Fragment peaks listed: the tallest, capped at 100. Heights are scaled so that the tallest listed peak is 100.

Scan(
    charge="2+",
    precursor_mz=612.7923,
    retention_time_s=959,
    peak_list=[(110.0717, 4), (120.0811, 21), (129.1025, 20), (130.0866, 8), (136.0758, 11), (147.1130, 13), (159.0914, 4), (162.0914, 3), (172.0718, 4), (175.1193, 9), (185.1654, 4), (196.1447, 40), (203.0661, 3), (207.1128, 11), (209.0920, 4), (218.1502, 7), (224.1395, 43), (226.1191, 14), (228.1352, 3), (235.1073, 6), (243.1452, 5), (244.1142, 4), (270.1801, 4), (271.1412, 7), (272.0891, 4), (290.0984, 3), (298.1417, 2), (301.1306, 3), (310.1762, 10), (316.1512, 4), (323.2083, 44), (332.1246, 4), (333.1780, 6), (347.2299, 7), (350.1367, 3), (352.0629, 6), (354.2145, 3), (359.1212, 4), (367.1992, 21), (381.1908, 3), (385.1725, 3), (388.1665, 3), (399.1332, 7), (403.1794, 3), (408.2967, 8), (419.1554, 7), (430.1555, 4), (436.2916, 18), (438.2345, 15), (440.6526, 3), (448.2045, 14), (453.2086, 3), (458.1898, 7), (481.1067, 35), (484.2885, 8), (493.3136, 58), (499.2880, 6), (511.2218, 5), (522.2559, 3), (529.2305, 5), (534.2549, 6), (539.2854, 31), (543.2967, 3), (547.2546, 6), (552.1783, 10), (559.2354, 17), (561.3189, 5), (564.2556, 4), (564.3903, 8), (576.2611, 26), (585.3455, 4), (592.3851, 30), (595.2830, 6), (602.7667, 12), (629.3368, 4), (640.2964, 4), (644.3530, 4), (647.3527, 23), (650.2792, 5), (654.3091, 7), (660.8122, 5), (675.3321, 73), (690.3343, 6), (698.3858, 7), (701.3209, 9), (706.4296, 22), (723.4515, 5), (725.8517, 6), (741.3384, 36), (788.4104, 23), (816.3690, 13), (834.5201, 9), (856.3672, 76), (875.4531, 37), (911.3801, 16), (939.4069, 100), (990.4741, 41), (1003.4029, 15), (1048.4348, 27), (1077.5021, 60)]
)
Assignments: 675.33 [y6], 1077.50 [y10], 990.47 [y9], 875.45 [y8], 576.26 [y5], 788.41 [y7], 120.08 [imm. F], 129.10 [y1-H2O], 559.24 [y5-NH3], 438.23 [y8++], 448.20 [y4], 147.11 [y1], 207.11 [a2], 130.09 [y1-NH3], 218.15 [y2], 458.19 [internal VQDD], 419.16 [b4-H2O], 235.11 [b2], 333.18 [y3], 332.12 [b3-H2O], 316.15 [y3-NH3], 430.16 [internal QDDA], 359.12 [internal QDD], 272.09 [internal SDS-H2O], 290.10 [internal SDS], 350.14 [b3], 403.18 [internal SDSI]
Proposed peptides:
1. FSDSIVQDDAK (prob. 99%)
Calculated mass: 1223.5670 Da
Precursor mass error: +2.5 ppm
Explained intensity: 32%
Neutral mass: 1223.570 Da
Order not shown by the fragments: none

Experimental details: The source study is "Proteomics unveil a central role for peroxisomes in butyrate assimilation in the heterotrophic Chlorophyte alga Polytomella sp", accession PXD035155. Species of origin: Polytomella sp. SAG 198.80. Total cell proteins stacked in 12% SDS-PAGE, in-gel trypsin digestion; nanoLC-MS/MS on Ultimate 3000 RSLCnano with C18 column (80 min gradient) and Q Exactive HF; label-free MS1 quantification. Conditions of this sample: strain: SAG 198.80; material: cells; medium: HAP medium with acetate (1 gC/L); time: exponential growth phase. The digestion used trypsin. Mass spectrometer used: Q Exactive HF.